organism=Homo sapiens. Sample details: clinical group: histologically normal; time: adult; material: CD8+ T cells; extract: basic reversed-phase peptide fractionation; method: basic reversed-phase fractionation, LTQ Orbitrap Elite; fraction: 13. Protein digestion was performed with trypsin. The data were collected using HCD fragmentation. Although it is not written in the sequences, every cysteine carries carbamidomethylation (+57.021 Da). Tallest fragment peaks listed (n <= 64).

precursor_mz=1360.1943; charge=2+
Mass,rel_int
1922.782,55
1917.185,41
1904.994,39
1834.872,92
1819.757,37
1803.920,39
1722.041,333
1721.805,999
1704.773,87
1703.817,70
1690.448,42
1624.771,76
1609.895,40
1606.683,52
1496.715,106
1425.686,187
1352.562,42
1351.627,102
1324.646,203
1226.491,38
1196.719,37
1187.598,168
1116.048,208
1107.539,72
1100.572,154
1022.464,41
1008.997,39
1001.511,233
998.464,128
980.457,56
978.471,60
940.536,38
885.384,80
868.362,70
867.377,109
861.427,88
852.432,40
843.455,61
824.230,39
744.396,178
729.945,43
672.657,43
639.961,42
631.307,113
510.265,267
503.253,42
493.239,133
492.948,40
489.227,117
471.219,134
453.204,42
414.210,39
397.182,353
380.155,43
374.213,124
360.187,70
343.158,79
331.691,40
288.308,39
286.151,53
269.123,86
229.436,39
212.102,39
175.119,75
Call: TGTTQPNGQIPQATHSVSAVLQEAQR
Certainty: good
PTMs: none
Calculated monoisotopic mass: 2718.3685 Da
Precursor mass error: +2.0 ppm
From protein: Amyloid beta A4 precursor protein-binding family B member 1-interacting protein (APBB1IP, Q7Z5R6)
Peak labels: 175.119: y1+, 374.213: y3+, 503.253: y4+, 631.307: y5+, 744.396: y6+, 843.455: y7+, 489.227: b5+, 885.384: b9+, 998.464: b10+, 286.151: y2-NH3+, 852.432: y16-H2O++, 1001.511: y19-H2O++, 1107.539: y21-NH3++, 343.158: b4-H2O+, 471.219: b5-H2O+, 867.377: b9-H2O+, 868.362: b9-NH3+, 980.457: b10-H2O+, 269.123: internal PNG, 397.182: internal QPNG, 510.265: internal PNGQI